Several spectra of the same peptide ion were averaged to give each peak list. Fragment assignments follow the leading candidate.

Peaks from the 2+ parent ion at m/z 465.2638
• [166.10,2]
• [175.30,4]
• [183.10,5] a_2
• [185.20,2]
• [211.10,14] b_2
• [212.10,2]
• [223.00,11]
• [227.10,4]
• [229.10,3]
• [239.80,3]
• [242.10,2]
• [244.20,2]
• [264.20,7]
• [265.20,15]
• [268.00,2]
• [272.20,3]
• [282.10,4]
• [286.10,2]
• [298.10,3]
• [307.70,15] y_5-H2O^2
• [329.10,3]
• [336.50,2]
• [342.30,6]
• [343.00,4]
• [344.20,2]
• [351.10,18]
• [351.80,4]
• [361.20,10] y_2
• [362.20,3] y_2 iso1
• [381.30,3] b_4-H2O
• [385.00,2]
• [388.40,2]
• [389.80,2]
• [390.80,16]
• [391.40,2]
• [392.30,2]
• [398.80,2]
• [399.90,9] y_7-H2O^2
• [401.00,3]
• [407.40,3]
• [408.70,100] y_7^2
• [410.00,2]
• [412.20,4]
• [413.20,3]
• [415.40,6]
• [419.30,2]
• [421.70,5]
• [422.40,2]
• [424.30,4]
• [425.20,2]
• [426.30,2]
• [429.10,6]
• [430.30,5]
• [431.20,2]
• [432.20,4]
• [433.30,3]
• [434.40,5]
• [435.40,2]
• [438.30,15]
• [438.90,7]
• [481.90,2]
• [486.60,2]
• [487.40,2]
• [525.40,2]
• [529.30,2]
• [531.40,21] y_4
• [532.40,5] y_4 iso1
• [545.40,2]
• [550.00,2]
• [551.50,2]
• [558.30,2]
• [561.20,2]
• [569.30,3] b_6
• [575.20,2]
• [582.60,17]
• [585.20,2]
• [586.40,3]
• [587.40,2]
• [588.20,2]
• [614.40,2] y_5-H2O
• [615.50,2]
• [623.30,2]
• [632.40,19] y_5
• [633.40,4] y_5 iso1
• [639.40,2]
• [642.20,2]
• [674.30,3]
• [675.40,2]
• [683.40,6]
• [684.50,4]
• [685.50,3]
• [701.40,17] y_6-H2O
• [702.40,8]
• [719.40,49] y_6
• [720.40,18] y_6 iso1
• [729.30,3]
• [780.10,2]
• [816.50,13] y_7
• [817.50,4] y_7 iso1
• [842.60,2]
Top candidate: LPSTAVWR, 0.99
Calculated monoisotopic mass: 928.5131 Da | Explained intensity: 50% | Backbone bonds with an ion: 5 of 7 | Protein match: NADPH-dependent 1-acyldihydroxyacetone phosphate reductase (ayr1, Q09851) | Position in protein: 284-291 | Order not fixed by the main ion series: A5-V6, W7-R8

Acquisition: The origin of the sample is Schizosaccharomyces pombe. Fragmentation = CID. Fragment masses are of low resolution, good to about 0.5 m/z.